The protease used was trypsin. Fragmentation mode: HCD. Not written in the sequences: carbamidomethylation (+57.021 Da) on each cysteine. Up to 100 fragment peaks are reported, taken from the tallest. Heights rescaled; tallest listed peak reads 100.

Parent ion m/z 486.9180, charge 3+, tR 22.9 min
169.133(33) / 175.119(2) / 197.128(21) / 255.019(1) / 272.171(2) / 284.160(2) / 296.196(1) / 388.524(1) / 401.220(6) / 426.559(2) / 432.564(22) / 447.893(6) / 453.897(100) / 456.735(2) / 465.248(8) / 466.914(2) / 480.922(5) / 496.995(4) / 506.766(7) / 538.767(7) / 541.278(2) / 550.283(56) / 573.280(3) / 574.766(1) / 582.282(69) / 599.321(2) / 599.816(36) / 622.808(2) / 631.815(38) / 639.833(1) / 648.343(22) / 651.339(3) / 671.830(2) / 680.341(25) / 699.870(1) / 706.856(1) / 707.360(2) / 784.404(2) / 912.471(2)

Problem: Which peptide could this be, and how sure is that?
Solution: VPVSM[Oxidation]QGGASTRPR
Posterior probability: 99%

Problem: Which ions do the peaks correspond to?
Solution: y1 at 175.119, y2 at 272.171, y8^2+ at 401.220, y9^2+ at 465.248, y10^2+ at 538.767, y11^2+ at 582.282, y11^3+ at 388.524, y12^2+ at 631.815, y13^2+ at 680.341, y13^3+ at 453.897, b2 at 197.128, b3 at 296.196, y5-NH3 at 599.321, y8-NH3 at 784.404, y9-NH3 at 912.471, y9-NH3^2+ at 456.735, y10-CH4SO^2+ at 506.766, y11-CH4SO^2+ at 550.283, y11-H2O^2+ at 573.280, y12-CH4SO^2+ at 599.816, y12-H2O^2+ at 622.808, y13-CH4SO^2+ at 648.343, y13-NH3^2+ at 671.830, a2 at 169.133, int(PVS) at 284.160